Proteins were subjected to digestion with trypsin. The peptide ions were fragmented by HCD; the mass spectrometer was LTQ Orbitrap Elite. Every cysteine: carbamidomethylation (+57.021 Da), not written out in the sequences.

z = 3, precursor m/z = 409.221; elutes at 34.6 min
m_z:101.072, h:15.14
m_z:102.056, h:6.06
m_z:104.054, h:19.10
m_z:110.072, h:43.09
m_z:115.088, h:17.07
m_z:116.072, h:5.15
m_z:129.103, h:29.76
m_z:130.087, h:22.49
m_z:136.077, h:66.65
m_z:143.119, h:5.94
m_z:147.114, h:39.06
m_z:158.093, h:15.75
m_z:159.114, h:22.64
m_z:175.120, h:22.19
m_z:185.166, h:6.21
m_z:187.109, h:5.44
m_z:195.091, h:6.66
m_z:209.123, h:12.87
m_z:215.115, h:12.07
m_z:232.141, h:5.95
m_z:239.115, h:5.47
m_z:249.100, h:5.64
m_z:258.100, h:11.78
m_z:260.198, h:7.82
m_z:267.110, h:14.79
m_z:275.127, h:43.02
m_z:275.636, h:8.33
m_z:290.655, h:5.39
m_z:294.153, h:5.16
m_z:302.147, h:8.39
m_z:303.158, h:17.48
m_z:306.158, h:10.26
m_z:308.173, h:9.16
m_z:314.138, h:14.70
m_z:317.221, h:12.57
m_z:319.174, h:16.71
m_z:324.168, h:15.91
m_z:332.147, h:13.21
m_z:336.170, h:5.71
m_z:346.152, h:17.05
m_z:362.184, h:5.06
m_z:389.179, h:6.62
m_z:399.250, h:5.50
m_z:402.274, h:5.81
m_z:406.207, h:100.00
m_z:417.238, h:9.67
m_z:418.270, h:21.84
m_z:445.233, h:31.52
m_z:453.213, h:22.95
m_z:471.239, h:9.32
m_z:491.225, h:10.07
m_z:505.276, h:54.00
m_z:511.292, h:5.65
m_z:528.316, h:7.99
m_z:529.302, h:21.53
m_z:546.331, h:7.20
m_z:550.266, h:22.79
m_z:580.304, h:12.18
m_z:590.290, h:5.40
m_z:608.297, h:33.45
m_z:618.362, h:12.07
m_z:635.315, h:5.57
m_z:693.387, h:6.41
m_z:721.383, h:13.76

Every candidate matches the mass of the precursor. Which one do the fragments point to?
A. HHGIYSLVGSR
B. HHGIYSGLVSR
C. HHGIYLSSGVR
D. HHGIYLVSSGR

(D)
Count of matched b and y ions: 7 for A, 6 for B, 8 for C and 11 for D.

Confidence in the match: 99%
Explained peaks: 110.072 [imm H]; 136.077 [imm Y]; 158.093 [y1-NH3]; 175.120 [y1]; 195.091 [y4-NH3^2+]; 215.115 [y2-NH3]; 232.141 [y2]; 275.127 [b2]; 302.147 [y3-NH3]; 308.173 [internal HGI]; 314.138 [b3-H2O]; 319.174 [y3]; 332.147 [b3]; 389.179 [y4-NH3]; 406.207 [y4]; 417.238 [a4]; 445.233 [b4]; 471.239 [internal HGIY]; 505.276 [y5]; 580.304 [a5]; 590.290 [b5-H2O]; 608.297 [b5]; 618.362 [y6]; 693.387 [a6]; 721.383 [b6]
Probably co-isolated: SVHEPMQTGLK (3+, m/z 409.55): 147.114 [y1]; 187.109 [b2]; 260.198 [y2]; 317.221 [y3]; 324.168 [b3]; 418.270 [y4]; 453.213 [b4]; 546.331 [y5]; 550.266 [b5]